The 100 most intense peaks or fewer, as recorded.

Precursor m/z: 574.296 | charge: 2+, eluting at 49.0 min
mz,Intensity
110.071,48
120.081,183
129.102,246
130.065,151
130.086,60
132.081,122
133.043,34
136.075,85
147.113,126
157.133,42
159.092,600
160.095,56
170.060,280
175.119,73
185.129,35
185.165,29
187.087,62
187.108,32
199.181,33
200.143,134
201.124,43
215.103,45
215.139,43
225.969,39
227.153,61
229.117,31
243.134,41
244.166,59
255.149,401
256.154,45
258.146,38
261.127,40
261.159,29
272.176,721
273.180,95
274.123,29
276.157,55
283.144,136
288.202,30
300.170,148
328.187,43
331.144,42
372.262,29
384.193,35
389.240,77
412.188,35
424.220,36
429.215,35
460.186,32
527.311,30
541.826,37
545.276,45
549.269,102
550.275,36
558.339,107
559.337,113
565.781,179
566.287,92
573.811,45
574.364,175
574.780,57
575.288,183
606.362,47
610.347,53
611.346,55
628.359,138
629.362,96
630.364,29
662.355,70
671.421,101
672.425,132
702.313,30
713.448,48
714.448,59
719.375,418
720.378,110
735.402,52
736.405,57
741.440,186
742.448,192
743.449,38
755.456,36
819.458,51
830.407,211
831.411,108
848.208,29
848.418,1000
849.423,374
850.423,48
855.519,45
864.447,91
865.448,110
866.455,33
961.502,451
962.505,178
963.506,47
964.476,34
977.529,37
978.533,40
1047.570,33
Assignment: WLEGLC(cam)LEK, probability 99%
PTMs: carbamidomethylation on C6; Monoisotopic mass: 1146.5743 Da; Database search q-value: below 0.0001; Neutral mass: 1146.577 Da; Order taken from the database: none
Annotation: 129.102 is y1-H2O, 130.086 is y1-NH3, 133.043 is immonium C(cam), 147.113 is y1, 159.092 is immonium W, 160.095 is immonium W isotope, 215.139 is int. LE-CO, 243.134 is int. LE, 258.146 is y2-H2O, 272.176 is a2, 273.180 is a2 isotope, 274.123 is int. LC(cam), 276.157 is y2, 300.170 is b2, 331.144 is int. GLC(cam), 389.240 is y3, 429.215 is b3, 460.186 is int. EGLC(cam), 549.269 is y4, 550.275 is y4 isotope, 565.781 is precursor-NH3 2+, 566.287 is precursor-NH3 2+ isotope, 662.355 is y5, 719.375 is y6, 720.378 is y6 isotope, 830.407 is y7-H2O, 831.411 is y7-H2O isotope, 848.418 is y7, 849.423 is y7 isotope, 850.423 is y7 2nd isotope, 961.502 is y8, 962.505 is y8 isotope, 963.506 is y8 2nd isotope
Probable co-eluting peptide: RLWATLIEESFKPK (3+, m/z 573.33): 244.166 is y2, 372.262 is y3, 527.311 is b4, 606.362 is y5, 628.359 is b5, 735.402 is y6, 741.440 is b6, 864.447 is y7, 977.529 is y8

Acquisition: The sample comes from Scophthalmus maximus. Sample conditions: material: liver lipid droplets; time: 48 hours post-injection; treatment: PBS injection (control). Digestion: trypsin. The peptide ions were fragmented by HCD; the mass spectrometer was Q Exactive HF.